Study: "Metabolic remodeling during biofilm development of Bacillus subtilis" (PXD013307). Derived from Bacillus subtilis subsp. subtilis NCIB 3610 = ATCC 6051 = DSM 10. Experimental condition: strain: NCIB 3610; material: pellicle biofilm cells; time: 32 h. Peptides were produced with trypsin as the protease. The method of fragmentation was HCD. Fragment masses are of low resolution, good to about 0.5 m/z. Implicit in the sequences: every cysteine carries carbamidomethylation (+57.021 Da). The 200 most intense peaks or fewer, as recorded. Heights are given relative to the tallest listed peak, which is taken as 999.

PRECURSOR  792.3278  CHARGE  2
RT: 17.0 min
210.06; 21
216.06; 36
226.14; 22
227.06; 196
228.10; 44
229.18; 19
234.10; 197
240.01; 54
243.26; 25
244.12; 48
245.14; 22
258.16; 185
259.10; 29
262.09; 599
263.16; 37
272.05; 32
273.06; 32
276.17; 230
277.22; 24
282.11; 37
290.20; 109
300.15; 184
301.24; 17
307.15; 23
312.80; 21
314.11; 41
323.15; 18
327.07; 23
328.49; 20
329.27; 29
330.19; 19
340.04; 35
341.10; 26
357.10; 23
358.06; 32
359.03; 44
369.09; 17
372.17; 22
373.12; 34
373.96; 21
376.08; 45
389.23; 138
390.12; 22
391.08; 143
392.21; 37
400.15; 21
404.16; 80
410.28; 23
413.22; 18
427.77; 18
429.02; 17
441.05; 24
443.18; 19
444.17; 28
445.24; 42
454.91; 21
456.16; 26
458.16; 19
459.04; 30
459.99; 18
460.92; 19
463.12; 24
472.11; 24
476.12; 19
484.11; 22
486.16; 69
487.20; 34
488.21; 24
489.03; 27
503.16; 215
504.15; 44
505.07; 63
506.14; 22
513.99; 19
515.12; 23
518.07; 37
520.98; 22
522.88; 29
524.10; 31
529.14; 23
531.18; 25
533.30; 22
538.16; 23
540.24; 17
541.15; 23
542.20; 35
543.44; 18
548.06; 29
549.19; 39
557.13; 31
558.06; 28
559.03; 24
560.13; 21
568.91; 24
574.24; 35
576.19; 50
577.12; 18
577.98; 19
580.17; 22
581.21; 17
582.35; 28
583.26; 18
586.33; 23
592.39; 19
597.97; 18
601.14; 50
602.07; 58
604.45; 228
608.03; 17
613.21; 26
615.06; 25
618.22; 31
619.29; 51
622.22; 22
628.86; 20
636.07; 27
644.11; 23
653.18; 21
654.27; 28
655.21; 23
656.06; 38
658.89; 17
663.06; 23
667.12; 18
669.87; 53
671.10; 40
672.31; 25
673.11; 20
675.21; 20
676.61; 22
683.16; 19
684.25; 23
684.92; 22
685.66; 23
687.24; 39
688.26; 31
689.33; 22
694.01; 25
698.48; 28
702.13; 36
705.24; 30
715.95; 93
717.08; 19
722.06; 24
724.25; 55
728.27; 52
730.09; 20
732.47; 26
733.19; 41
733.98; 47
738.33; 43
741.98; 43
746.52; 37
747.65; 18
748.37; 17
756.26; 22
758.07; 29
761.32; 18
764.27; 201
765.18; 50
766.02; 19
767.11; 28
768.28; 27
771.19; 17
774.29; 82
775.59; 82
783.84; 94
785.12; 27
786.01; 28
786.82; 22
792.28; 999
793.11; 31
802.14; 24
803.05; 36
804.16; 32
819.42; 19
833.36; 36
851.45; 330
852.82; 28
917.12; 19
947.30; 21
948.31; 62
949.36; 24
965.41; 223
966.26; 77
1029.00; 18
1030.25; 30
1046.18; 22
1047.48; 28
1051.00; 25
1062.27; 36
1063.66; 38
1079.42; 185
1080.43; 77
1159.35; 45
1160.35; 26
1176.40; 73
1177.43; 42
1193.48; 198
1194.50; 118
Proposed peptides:
1) TCENNNSCTNLEK | confident, 99%
Mods: only the fixed ones
Precursor error: +3.7 ppm
Matched intensity: 40%
Bond coverage: 10 of 12
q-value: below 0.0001
Protein: Sporulation-delaying protein SdpA (sdpA, O34889)
Location: 94-106
Interpreted peaks: 234.10 is a2; 244.12 is b2-H2O; 258.16 is y2-H2O; 262.09 is b2; 276.17 is y2; 373.12 is b3-H2O; 389.23 is y3; 390.12 is y3 isotope; 391.08 is b3; 392.21 is b3 isotope; 486.16 is y4-NH3; 503.16 is y4; 504.15 is y4 isotope; 505.07 is b4; 506.14 is b4 isotope; 601.14 is b5-H2O; 602.07 is b5-NH3; 604.45 is y5; 619.29 is b5; 733.19 is b6; 764.27 is y6; 765.18 is y6 isotope; 833.36 is y7-H2O; 851.45 is y7; 948.31 is y8-NH3; 949.36 is y8-NH3 isotope; 965.41 is y8; 966.26 is y8 isotope; 1079.42 is y9; 1080.43 is y9 isotope; 1176.40 is y10-NH3; 1193.48 is y10; 1194.50 is y10 isotope